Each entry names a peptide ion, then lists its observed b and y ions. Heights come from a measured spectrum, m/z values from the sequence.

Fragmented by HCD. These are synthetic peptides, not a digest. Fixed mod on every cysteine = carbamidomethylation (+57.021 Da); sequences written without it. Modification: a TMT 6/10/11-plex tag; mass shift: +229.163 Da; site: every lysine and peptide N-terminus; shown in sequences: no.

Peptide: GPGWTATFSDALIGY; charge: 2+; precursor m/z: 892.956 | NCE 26
- 799.430; 1000 [b6]
- 900.478; 682 [b7]
- 352.187; 637 [y3]
- 627.345; 637 [b4]
- 1320.642; 637 [b11]
- 1433.726; 637 [b12]
- 1047.546; 454 [b8]
- 728.393; 364 [b5]
- 182.081; 227 [y1]
- 239.103; 227 [y2]
- 287.192; 91 [b1]
- 465.271; 91 [y4]
- 1134.578; 91 [b9]
- 1249.605; 91 [b10]

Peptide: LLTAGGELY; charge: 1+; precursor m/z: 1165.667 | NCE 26
- 984.593; 1000 [b8]
- 871.509; 910 [b7]
- 628.423; 420 [b4]
- 557.386; 350 [b3]
- 456.338; 320 [b2]
- 685.445; 220 [b5]
- 742.466; 180 [b6]
- 343.254; 170 [b1]
- 823.420; 50 [y8]
- 710.336; 30 [y7]
- 609.288; 10 [y6]

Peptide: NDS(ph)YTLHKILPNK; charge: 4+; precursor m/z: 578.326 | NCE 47
- 587.371; 1000 [y3]
- 376.276; 760 [y1]
- 490.319; 360 [y2]
- 459.240; 290 [b2]
- 344.213; 140 [b1]
- 700.456; 100 [y4]
- 294.189; 60 [y3^2+]
- 585.902; 50 [y6^2+]
- 749.379; 40 [b8^2+]
- 654.432; 30 [y7^2+]
- 813.540; 30 [y5]

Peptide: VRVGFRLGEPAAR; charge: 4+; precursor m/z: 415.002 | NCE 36
- 415.254; 1000 [b9^3+]
- 414.246; 360 [y4]
- 175.119; 160 [y1]
- 317.193; 130 [y3]
- 207.627; 120 [y4^2+]
- 447.605; 90 [b10^3+]
- 471.284; 70 [b11^3+]
- 537.296; 70 [y10^2+]
- 243.174; 60 [b2^2+]
- 246.156; 60 [y2]
- 315.538; 40 [b6^3+]
- 329.239; 40 [b1]
- 586.830; 40 [y11^2+]
- 394.753; 30 [b5^2+]
- 494.963; 30 [b12^3+]
- 372.240; 20 [b8^3+]
- 713.394; 20 [y7]
- 321.218; 10 [b4^2+]
- 508.785; 10 [y9^2+]
- 543.289; 10 [y5]
- 600.310; 10 [y6]
- 622.377; 10 [b9^2+]
- 706.422; 10 [b11^2+]

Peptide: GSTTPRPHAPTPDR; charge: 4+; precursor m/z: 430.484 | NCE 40
- 175.119; 1000 [y1]
- 387.199; 850 [y3]
- 532.296; 680 [b8^2+]
- 585.299; 330 [y5]
- 463.766; 300 [b7^2+]
- 475.271; 290 [b3]
- 415.240; 260 [b6^2+]
- 488.246; 240 [y4]
- 576.319; 240 [b4]
- 374.224; 160 [b2]
- 287.192; 100 [b1]
- 290.146; 90 [y2]
- 567.815; 90 [b9^2+]
- 656.336; 60 [y6]
- 523.778; 50 [y9^2+]
- 194.103; 40 [y3^2+]
- 293.153; 40 [y5^2+]
- 572.305; 40 [y10^2+]
- 355.200; 30 [b8^3+]
- 890.448; 30 [y8]
- 926.526; 30 [b7]

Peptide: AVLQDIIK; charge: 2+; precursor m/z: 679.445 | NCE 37
- 301.207; 1000 [b1]
- 400.276; 940 [b2]
- 376.276; 890 [y1]
- 756.445; 780 [b5]
- 602.444; 560 [y3]
- 513.360; 450 [b3]
- 489.360; 440 [y2]
- 717.471; 250 [y4]
- 869.529; 240 [b6]
- 958.613; 240 [y6]
- 641.418; 210 [b4]
- 845.529; 200 [y5]
- 982.613; 140 [b7]
- 1057.682; 130 [y7]

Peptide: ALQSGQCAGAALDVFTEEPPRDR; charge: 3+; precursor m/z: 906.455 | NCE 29
- 320.680; 1000 [y5^2+]
- 623.315; 920 [y10^2+]
- 175.119; 280 [y1]
- 1272.124; 220 [b22^2+]
- 1472.736; 210 [b13]
- 385.201; 200 [y6^2+]
- 1473.733; 120 [y12]
- 301.207; 110 [b1]
- 1088.508; 110 [y20^2+]
- 640.353; 100 [y5]
- 542.350; 60 [b3]
- 1209.079; 60 [y22^2+]
- 414.291; 50 [b2]
- 1152.537; 50 [y21^2+]
- 1244.625; 50 [b11]
- 500.246; 40 [y8^2+]
- 680.828; 40 [y11^2+]
- 814.462; 40 [b6]
- 1245.622; 40 [y10]

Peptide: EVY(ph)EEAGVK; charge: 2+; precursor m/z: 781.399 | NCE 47
- 359.213; 1000 [b1]
- 376.276; 460 [y1]
- 458.281; 360 [b2]
- 532.366; 200 [y3]
- 603.403; 160 [y4]
- 701.311; 140 [b3]
- 959.396; 120 [b5]
- 475.344; 100 [y2]
- 830.353; 100 [b4]
- 732.445; 50 [y5]
- 1030.433; 40 [b6]
- 1087.455; 40 [b7]
- 861.488; 30 [y6]

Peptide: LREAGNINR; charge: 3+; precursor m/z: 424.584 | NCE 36
- 175.119; 1000 [y1]
- 435.753; 730 [b6^2+]
- 573.310; 430 [y5]
- 870.500; 360 [b6]
- 644.347; 340 [y6]
- 402.246; 240 [y3]
- 516.289; 210 [y4]
- 314.703; 200 [b3^2+]
- 289.162; 160 [y2]
- 549.317; 140 [b8^2+]
- 378.732; 130 [b5^2+]
- 773.390; 120 [y7]
- 492.295; 70 [b7^2+]

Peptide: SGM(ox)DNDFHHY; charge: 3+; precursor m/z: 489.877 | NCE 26
- 374.224; 1000 [b2]
- 603.267; 920 [y4]
- 718.294; 910 [y5]
- 636.286; 890 [b4]
- 521.259; 870 [b3]
- 319.140; 790 [y2]
- 456.199; 660 [y3]
- 865.356; 460 [b6]
- 302.137; 380 [y4^2+]
- 182.081; 370 [y1]
- 416.672; 360 [y6^2+]
- 643.775; 350 [b9^2+]
- 832.337; 260 [y6]
- 947.364; 250 [y7]
- 575.245; 200 [b8^2+]
- 474.186; 190 [y7^2+]
- 359.651; 170 [y5^2+]
- 1012.424; 170 [b7]
- 750.329; 160 [b5]
- 1149.483; 140 [b8]
- 228.603; 70 [y3^2+]
- 317.202; 40 [b1]

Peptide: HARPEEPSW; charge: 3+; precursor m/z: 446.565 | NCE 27
- 567.299; 1000 [b8^2+]
- 475.256; 420 [b6^2+]
- 205.097; 180 [y1]
- 523.783; 160 [b7^2+]
- 410.735; 70 [b5^2+]
- 292.129; 20 [y2]
- 297.687; 10 [b3^2+]
- 367.229; 10 [b1]
- 389.182; 10 [y3]
- 949.505; 10 [b6]

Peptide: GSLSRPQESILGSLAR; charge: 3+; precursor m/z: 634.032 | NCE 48
- 175.119; 1000 [y1]
- 374.224; 450 [b2]
- 487.308; 410 [b3]
- 586.317; 340 [b9^2+]
- 503.294; 290 [y5]
- 616.378; 260 [y6]
- 574.340; 240 [b4]
- 1170.648; 230 [y11]
- 642.859; 220 [b10^2+]
- 816.494; 220 [y8]
- 727.912; 190 [b12^2+]
- 1171.627; 150 [b9]
- 287.192; 130 [b1]
- 542.801; 130 [b8^2+]
- 699.401; 120 [b11^2+]
- 246.156; 110 [y2]
- 945.536; 110 [y9]
- 729.462; 80 [y7]
- 365.724; 70 [b5^2+]
- 446.272; 70 [y4]
- 771.428; 70 [b13^2+]
- 359.240; 60 [y3]
- 478.280; 50 [b7^2+]
- 730.441; 50 [b5]
- 1073.595; 50 [y10]
- 585.828; 30 [y11^2+]
- 827.494; 20 [b6]
- 863.488; 20 [b15^2+]
- 1284.711; 20 [b10]

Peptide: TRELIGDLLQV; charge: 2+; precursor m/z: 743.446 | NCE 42
- 507.793; 1000 [b7^2+]
- 1014.578; 360 [b7]
- 564.335; 120 [b8^2+]
- 1127.662; 60 [b8]
- 620.877; 30 [b9^2+]
- 118.086; 20 [y1]
- 246.145; 20 [y2]
- 450.279; 20 [b6^2+]
- 487.319; 20 [b2]
- 684.906; 20 [b10^2+]
- 729.446; 20 [b4]
- 842.530; 20 [b5]
- 899.551; 20 [b6]
- 1240.746; 20 [b9]
- 616.362; 10 [b3]